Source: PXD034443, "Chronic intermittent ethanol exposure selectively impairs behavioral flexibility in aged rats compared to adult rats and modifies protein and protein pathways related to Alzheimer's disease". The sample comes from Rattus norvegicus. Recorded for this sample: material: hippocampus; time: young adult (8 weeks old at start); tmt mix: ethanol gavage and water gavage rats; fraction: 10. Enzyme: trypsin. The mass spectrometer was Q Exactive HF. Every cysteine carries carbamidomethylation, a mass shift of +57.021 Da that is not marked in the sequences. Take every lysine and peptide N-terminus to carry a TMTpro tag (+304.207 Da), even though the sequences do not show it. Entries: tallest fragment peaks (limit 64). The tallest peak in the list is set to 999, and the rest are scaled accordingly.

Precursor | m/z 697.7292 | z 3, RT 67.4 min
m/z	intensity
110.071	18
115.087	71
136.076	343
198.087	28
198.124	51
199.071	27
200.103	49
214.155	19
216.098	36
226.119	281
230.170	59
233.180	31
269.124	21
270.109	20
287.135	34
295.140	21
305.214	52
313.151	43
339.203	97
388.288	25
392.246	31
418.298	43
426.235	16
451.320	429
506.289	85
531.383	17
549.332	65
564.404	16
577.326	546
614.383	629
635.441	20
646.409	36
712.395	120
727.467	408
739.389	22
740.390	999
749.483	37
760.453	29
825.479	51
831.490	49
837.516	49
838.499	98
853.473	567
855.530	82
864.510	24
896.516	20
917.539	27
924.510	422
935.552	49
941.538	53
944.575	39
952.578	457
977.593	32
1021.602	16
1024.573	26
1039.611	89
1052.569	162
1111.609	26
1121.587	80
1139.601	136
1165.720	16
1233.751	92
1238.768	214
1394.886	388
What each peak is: y1 +K at 451.320, y2 +Y at 614.383, y3 +L at 727.467, y4 +Q at 855.530, y5 +P at 952.578, y6 +S at 1039.611, b1 +S at 392.246, b2 +N at 506.289, b3 +A at 577.326, b4 +Y at 740.390, b5 +L at 853.473, b6 +A at 924.510, b7 +Q at 1052.569, b8 +S at 1139.601, y4-H2O at 837.516, y4-NH3 at 838.499, y5-NH3 at 935.552, y6-H2O at 1021.602, b8-H2O at 1121.587, a3 at 549.332, a4 at 712.395, a5 at 825.479, a6 at 896.516, a7 at 1024.573, a8 at 1111.609, int(QS-H2O) at 198.087, int(PQ-CO) at 198.124, int(AQ) at 200.103, int(QS) at 216.098, int(PQ) at 226.119, int(AQS-H2O) at 269.124, int(AQS) at 287.135, int(QSP-H2O) at 295.140, int(QSP) at 313.151, int(PQL) at 339.203, int(SPQL) at 426.235, imm(Y) at 136.076, whole tag at 305.214
Top candidate: SNAYLAQSPQLYK, near certain, 99%
Mods: only the fixed ones
Molecular formula: C83[13C]14H153N19[15N]4O27
Monoisotopic mass: 2090.1657 Da
Precursor error: +0.0 ppm
Intensity explained: 83%
Bonds covered: 12 of 12
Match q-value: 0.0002
Protein match: Aspartate--tRNA ligase, cytoplasmic (Dars1, P15178)
Neutral mass: 2090.166 Da
Order not fixed by the main ion series: none